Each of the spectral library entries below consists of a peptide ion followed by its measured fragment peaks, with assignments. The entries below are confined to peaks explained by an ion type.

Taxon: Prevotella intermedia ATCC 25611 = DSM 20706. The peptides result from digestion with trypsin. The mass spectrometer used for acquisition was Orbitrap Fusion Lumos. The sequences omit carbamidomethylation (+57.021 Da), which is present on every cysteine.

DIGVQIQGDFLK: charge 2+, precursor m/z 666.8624
101.071 10 imm. Q
120.080 29 imm. F
129.102 43 y1-H2O
130.086 5 y1-NH3
147.113 20 y1
157.097 15 internal GV
201.123 100 a2
228.134 13 internal VQ
229.118 28 b2
242.149 6 internal QI
258.145 8 a3
260.196 6 y2
285.155 21 internal GVQ
286.140 83 b3
301.114 5 internal QGD
320.124 7 internal GDF
357.214 18 a4
385.209 14 b4
398.240 7 internal IGVQ
407.266 14 y3
465.756 16 y8-H2O++
513.267 7 b5
522.292 6 y4
579.314 35 y5
609.344 7 y11++
690.348 22 y6-NH3
707.373 32 y6
820.456 44 y7
930.503 16 y8-H2O
931.489 44 y8-NH3
948.516 36 y8
1047.585 13 y9
1104.606 56 y10
How sure: confident, 99%

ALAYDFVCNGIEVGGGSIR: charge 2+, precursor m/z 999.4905
120.080 12 imm. F
136.075 15 imm. Y
157.133 20 a2
171.112 7 internal GI
175.118 21 y1
185.128 42 b2
201.123 4 internal SI
207.112 6 internal AY-CO
235.107 9 internal AY
256.165 40 b3
263.103 4 internal DF
279.098 12 internal YD
350.134 24 internal AYD
362.170 5 internal DFV
426.167 9 internal YDF
432.257 4 y4
463.219 4 internal LAYD
489.278 9 y5
497.202 5 internal AYDF
516.246 6 b5-H2O
546.299 52 y6
645.368 31 y7
756.400 4 y8-H2O
774.411 36 y8
887.494 9 y9
944.516 30 y10
1041.536 6 y11-NH3
1058.559 34 y11
1201.566 16 y12-NH3
1218.589 100 y12
1300.635 4 y13-NH3
1301.640 4 y13-NH3 M+1
1317.658 41 y13
1464.727 24 y14
1579.751 23 y15
1742.811 5 y16
How sure: confident, 99%

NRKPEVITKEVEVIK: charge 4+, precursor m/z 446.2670
102.055 12 imm. E
129.102 100 y1-H2O
130.086 41 y1-NH3
147.113 57 y1
201.123 24 internal EV-CO
212.139 7 internal TK-H2O
229.118 26 internal EV
230.150 15 internal TK
260.197 28 y2
271.151 10 b2
313.173 7 b5++
328.186 10 internal VEV
358.161 8 internal EVE
359.266 17 y3
362.708 13 b6++
399.232 20 b10+++
399.245 17 b3
419.250 10 b7++
442.011 11 p-NH3++++
460.770 11 b8-H2O++
469.775 10 b8++
470.298 9 y4-H2O
473.286 9 y8++
488.309 25 y4
533.822 13 b9++
587.377 20 y5
589.339 16 b10-H2O++
598.344 20 b10++
625.343 14 b5
647.877 7 b11++
648.380 8 b11++ M+1
698.408 9 y6-H2O
703.395 7 b12-H2O++
712.399 21 b12++
716.420 19 y6
724.410 16 b6
761.934 11 b13++
837.493 16 b7
920.530 8 b8-H2O
938.541 10 b8
945.563 9 y8
How sure: confident, 99%

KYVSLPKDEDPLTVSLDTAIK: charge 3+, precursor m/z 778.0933
129.102 100 y1-H2O
130.086 9 y1-NH3
136.075 33 imm. Y
147.113 24 y1
173.128 12 internal SL-CO
183.149 25 internal LP-CO
201.123 13 internal SL
211.144 10 internal LP
226.155 20 internal PK
235.144 21 internal YV-CO
260.197 12 y2
263.139 11 internal YV
274.155 8 y5++
275.139 7 b2-NH3
292.165 12 b2
331.235 12 y3
332.160 9 internal YVS-H2O
341.182 9 internal PKD
350.171 11 internal YVS
391.234 15 b3
432.281 18 y4
470.224 13 internal PKDE
530.786 9 b9++
547.310 10 y5
563.354 8 a5
573.340 9 b5-H2O
585.252 48 internal PKDED
588.304 14 b10++
591.351 36 b5
660.396 11 y6
682.306 17 internal PKDEDP
747.425 52 y7
846.494 32 y8
871.466 21 y16++
947.542 65 y9
1021.060 8 y19++
1021.558 12 y19++ M+1
1060.620 9 y10
1157.679 37 y11
1175.594 24 b10
1272.699 7 y12
How sure: confident, 99%